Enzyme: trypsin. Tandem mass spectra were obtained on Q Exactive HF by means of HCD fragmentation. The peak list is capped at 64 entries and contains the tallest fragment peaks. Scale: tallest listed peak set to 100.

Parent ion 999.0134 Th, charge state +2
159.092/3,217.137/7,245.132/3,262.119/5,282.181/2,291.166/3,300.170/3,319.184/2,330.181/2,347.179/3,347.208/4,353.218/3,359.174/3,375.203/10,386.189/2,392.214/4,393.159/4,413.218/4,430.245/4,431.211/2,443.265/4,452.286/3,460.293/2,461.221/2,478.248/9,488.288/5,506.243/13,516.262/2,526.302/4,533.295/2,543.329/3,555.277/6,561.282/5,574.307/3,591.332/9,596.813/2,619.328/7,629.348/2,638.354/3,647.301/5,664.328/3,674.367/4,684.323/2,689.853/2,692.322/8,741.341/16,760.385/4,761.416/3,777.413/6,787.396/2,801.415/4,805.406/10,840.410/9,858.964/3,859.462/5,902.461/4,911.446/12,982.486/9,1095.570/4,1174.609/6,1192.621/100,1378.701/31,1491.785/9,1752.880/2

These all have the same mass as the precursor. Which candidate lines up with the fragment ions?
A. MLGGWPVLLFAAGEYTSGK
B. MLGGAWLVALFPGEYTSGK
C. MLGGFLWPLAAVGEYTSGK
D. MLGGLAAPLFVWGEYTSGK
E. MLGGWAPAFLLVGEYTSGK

Answer: C
A count of matched b and y ions gives 8 for A, 8 for B, 20 for C, 8 for D and 9 for E.

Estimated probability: 99%
Ion assignments: 291.17 y3, 392.21 y4, 555.28 y5, 684.32 y6, 741.34 y7, 840.41 y8, 911.45 y9, 982.49 y10, 1095.57 y11, 1192.62 y12, 596.81 y12^2, 1378.70 y13, 689.85 y13^2, 1491.79 y14, 245.13 b2, 359.17 b4, 506.24 b5, 619.33 b6, 805.41 b7, 902.46 b8, 1174.61 y12-18, 787.40 b7-18, 217.14 a2, 478.25 a5, 591.33 a6, 777.41 a7, 262.12 int GGF, 282.18 int PLA, 300.17 int LW, 353.22 int PLAA, 375.20 int LGGF, 452.29 int PLAAV, 159.09 imm(W)